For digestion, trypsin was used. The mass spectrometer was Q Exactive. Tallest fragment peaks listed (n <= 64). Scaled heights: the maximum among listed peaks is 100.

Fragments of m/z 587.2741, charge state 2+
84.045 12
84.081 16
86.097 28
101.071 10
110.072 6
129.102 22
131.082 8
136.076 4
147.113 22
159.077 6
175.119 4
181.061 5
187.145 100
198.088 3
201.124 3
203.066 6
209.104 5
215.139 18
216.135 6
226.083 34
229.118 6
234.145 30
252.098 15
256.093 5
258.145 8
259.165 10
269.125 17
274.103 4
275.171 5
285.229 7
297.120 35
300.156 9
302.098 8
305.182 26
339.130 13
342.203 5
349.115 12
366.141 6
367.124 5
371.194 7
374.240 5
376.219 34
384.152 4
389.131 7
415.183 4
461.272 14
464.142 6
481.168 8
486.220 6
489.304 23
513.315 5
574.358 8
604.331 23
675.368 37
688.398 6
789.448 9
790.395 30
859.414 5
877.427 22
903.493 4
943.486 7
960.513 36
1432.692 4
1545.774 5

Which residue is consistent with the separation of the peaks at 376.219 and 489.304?
Subtraction gives 113.085, which matches the residue mass of leucine or isoleucine (L/I) (113.084).

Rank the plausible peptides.
1. [Gln->pyro-Glu]-QNASDADIAASK, probability 99%

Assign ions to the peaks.
| m/z | ion |
|---|---|
| 84.045 | a1+ |
| 84.081 | immonium K-NH3 |
| 86.097 | immonium L/I |
| 101.071 | immonium Q |
| 129.102 | y1-H2O+ |
| 131.082 | internal AS-CO |
| 147.113 | y1+ |
| 159.077 | internal AS |
| 198.088 | a2+ |
| 201.124 | internal DI-CO |
| 203.066 | internal SD |
| 216.135 | y2-H2O+ |
| 226.083 | b2+ |
| 229.118 | internal DI |
| 234.145 | y2+ |
| 256.093 | internal ASD-H2O |
| 269.125 | a3+ |
| 274.103 | internal ASD |
| 297.120 | b3+ |
| 300.156 | internal ADI |
| 302.098 | internal DAD |
| 305.182 | y3+ |
| 366.141 | b4-H2O+ |
| 367.124 | b4-NH3+ |
| 371.194 | internal ADIA |
| 376.219 | y4+ |
| 384.152 | b4+ |
| 389.131 | internal SDAD |
| 415.183 | internal DADI |
| 481.168 | b5-H2O+ |
| 489.304 | y5+ |
| 604.331 | y6+ |
| 675.368 | y7+ |
| 790.395 | y8+ |
| 859.414 | y9-H2O+ |
| 877.427 | y9+ |
Likely also present: TLGNTNLSVQK (2+, m/z 587.83): b2+ 215.139, y2+ 275.171, y3+ 374.240, y4+ 461.272, y5+ 574.358, y6+ 688.398, y7+ 789.448, y8+ 903.493, y9+ 960.513